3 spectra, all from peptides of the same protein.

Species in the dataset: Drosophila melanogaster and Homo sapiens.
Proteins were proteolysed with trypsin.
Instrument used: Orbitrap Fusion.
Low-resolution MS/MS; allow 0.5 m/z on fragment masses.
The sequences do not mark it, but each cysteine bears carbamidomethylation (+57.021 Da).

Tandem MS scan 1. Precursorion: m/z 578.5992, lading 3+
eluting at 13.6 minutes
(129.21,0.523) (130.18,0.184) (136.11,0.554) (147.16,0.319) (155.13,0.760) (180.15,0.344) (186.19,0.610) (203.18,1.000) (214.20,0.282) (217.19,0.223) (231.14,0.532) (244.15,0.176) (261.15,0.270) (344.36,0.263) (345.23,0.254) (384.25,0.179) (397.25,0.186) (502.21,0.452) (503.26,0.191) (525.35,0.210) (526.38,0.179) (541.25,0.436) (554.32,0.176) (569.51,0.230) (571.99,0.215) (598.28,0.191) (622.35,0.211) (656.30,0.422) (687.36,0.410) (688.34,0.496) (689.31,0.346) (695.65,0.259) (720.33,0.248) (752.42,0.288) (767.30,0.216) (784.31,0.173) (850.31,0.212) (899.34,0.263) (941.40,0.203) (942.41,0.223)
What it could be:
1. VMIM[Oxidation]TDQDQDGSHIK	0.99
Assignments:
129.21  y1-H2O
147.16  y1
203.18  a2
231.14  b2
344.36  b3
397.25  y3
502.21  y13(3+)
541.25  y5
571.99  y10(2+)
622.35  y11(2+)
656.30  y6
695.65  y12(2+)
752.42  y13(2+)
784.31  y7
899.34  y8

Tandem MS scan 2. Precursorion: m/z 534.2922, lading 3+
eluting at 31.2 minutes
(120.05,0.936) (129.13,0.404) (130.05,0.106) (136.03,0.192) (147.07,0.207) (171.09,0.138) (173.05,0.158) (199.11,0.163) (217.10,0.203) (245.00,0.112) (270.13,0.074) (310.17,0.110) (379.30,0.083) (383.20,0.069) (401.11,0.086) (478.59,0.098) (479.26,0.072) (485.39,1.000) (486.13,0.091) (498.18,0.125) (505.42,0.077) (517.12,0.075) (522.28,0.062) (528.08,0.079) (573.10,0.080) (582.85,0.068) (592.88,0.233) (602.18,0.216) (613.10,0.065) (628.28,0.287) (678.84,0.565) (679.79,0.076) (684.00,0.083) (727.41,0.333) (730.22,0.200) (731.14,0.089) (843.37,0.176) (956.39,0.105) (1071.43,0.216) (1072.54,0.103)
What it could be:
1. FPTAIDILKEYYK	0.99
Assignments:
120.05  Imm-F
129.13  y1-H2O
136.03  Imm-Y
147.07  y1
217.10  a2
245.00  b2
310.17  y2
478.59  y7(2+)
485.39  y12(3+)
592.88  y9(2+)
602.18  y4
628.28  y10(2+)
678.84  y11(2+)
727.41  y12(2+)
730.22  y5
731.14  y5 isotope
843.37  y6
956.39  y7
1071.43  y8
1072.54  y8 isotope

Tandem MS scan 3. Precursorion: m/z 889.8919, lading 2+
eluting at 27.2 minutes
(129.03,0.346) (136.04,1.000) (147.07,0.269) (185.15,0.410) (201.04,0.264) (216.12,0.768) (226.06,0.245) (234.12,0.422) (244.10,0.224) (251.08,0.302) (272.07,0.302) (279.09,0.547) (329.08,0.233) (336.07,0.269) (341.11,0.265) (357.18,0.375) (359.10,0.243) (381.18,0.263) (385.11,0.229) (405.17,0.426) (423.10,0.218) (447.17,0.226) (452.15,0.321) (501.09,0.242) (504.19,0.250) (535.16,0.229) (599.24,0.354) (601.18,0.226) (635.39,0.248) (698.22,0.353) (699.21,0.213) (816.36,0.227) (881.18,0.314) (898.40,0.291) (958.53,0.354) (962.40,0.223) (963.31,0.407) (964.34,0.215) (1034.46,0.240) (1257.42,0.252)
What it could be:
1. YDGSVDDESIVM[Oxidation]AFSK	0.99
Assignments:
129.03  y1-H2O
147.07  y1
216.12  y2-H2O
234.12  y2
251.08  a2
279.09  b2
336.07  b3
381.18  y3
405.17  b4-H2O
423.10  b4
452.15  y4
504.19  b5-H2O
599.24  y5
698.22  y6
898.40  y8
1257.42  y11

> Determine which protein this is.
DNA topoisomerase 2 (Top2, P15348, Drosophila melanogaster).

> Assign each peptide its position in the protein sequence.
VMIMTDQDQDGSHIK (516-530), YDGSVDDESIVMAFSK (620-635), FPTAIDILKEYYK (994-1006).

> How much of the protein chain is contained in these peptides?
They account for 44 of the protein's 1447 residues (3%).